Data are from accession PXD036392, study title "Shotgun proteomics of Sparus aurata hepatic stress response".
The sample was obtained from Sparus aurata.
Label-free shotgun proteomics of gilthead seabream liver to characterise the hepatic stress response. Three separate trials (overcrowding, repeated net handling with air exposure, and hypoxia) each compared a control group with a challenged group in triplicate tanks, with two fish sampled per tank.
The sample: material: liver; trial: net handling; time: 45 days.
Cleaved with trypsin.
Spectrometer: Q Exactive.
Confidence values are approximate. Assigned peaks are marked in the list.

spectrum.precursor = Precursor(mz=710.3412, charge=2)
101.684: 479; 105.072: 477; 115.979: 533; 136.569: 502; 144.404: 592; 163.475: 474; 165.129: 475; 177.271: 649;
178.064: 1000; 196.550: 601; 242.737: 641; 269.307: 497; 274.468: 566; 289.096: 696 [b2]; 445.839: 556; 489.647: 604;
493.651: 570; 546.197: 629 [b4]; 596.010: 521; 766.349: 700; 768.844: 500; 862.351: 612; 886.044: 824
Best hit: C[Carbamidomethyl]QQEIDTVLEGK
Probability: 60%
Also possible: -
Neutral mass: 1418.668 Da